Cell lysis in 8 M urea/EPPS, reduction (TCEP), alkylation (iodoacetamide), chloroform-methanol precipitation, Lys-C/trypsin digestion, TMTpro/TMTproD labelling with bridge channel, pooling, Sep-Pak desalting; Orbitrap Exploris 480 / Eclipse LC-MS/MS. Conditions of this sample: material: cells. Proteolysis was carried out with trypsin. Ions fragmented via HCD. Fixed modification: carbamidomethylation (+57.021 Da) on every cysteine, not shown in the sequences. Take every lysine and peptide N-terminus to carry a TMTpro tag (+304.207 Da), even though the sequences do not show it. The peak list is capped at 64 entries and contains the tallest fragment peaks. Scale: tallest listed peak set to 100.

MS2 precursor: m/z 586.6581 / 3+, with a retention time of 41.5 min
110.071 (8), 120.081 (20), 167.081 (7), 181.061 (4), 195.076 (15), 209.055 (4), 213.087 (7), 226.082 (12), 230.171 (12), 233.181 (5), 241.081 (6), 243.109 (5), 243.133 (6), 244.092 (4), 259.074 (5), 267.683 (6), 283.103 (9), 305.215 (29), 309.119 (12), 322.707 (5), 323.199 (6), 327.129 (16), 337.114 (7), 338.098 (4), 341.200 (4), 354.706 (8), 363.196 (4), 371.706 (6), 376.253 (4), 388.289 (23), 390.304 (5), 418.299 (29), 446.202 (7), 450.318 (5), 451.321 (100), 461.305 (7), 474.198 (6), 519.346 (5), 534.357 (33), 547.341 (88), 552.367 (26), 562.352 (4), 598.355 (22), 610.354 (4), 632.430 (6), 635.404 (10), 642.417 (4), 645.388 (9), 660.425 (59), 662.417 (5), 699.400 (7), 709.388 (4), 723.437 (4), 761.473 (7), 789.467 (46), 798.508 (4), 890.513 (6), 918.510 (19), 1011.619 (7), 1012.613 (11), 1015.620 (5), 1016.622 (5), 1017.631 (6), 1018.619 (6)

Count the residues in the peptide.
A total of 9 residues.

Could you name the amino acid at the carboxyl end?
That is lysine (K).

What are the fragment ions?
m/z 451.321: y1
m/z 598.355: y2
m/z 418.299: b1
m/z 547.341: b2
m/z 660.425: b3
m/z 789.467: b4
m/z 918.510: b5
m/z 534.357: y2-CH4SO
m/z 662.417: y3-CH4SO
m/z 709.388: y3-NH3
m/z 642.417: b3-H2O
m/z 390.304: a1
m/z 519.346: a2
m/z 632.430: a3
m/z 761.473: a4
m/z 890.513: a5
m/z 226.082: int(EN-H2O)
m/z 243.109: int(NQ)
m/z 243.133: int(EL)
m/z 244.092: int(EN)
m/z 305.215: whole tag

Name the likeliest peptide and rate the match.
LELEENQM[Oxidation]K, 99%

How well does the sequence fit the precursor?
Calculated m/z 586.6582 implies an error of -0.1 ppm.